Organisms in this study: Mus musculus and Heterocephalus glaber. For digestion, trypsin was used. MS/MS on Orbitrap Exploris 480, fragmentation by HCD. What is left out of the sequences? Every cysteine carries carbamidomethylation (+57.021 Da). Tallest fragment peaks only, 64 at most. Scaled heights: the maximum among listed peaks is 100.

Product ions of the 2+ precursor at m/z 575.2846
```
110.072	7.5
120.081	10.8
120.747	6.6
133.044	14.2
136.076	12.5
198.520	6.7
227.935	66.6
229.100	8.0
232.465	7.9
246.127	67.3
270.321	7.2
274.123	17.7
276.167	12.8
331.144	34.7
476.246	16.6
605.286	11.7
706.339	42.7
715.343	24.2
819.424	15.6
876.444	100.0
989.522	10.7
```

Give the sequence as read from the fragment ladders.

A neutral mass of 1148.555 Da follows from the precursor at m/z 575.2846 with charge 2+.

y-ion ladder, read starting at the C-terminus, from H2O plus a proton (19.018):
y2 276.167: +257.149 = a gap that fits E + K, or R + T (order open)
y4 476.246: +200.079 = a gap that fits A + E (order open)
y5 605.286: +129.040 = E
y6 706.339: +101.053 = T
y7 819.424: +113.085 = L/I
y8 876.444: +57.020 = G
y9 989.522: +113.078 = L/I
Mass difference, last y ion to MH+: 160.04 = C(+57.02)

b series read N-terminus first; origin at a proton (1.007):
b2 274.123: +273.116 = a gap that fits C(+57.02) + L/I, or S + W (order open)
b3 331.144: +57.021 = G

Partial sequence: CLGLTE<200.079><257.149>. Each L may be isoleucine.

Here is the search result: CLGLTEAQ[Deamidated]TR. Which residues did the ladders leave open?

AQ[Deamidated] weighs 200.080, for the gap of 200.079.
TR weighs 257.149, for the gap of 257.149.
The peptide's calculated mass is 1148.550 Da.

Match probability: 0.98
Peak assignments: 276.167 (y2+) | 476.246 (y4+) | 605.286 (y5+) | 706.339 (y6+) | 819.424 (y7+) | 876.444 (y8+) | 989.522 (y9+) | 274.123 (b2+) | 331.144 (b3+) | 133.044 (a1+) | 246.127 (a2+)